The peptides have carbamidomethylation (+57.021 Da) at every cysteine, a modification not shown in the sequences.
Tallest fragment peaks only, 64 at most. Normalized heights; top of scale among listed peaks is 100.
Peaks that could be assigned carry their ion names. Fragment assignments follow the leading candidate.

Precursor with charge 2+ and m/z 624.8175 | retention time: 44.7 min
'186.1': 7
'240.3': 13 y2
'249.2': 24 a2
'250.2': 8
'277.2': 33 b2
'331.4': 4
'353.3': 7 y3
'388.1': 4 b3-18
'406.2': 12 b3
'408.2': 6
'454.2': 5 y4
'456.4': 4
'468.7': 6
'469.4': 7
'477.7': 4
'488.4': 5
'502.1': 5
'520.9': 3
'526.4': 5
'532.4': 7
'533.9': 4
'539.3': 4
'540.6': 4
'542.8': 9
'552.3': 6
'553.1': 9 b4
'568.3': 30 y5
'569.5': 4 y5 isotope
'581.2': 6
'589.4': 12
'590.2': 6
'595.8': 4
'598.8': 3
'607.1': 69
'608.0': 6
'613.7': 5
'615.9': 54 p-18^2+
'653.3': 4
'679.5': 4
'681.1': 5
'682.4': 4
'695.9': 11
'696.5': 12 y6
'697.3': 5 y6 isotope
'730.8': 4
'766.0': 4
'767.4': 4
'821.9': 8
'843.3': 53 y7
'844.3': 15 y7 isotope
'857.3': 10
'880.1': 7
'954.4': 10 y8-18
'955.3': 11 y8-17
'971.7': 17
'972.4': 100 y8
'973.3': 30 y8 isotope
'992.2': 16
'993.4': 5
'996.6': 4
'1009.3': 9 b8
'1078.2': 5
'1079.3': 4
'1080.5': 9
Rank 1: FEEFQNTLSK(+6.02) (high, 99%)
Elemental formula: C50[13C]6H83N13O19 | Monoisotopic mass: 1247.6129 Da | Mass error: +6.0 ppm | Matched intensity: 57% | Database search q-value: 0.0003 | Source protein: Alpha-taxilin (Txlna, Q6PAM1) | Residues: 394-403 | Species: Mus musculus | Neutral mass: 1247.620 Da | Stretches of unproven order: F1-E2, S9-K10

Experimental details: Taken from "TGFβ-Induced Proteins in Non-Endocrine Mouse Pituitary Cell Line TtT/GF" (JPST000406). The sample originates from Mus musculus. Protein digestion was performed with trypsin. Note that the instrument was LTQ Orbitrap. Fragment m/z values are accurate only to about 0.5.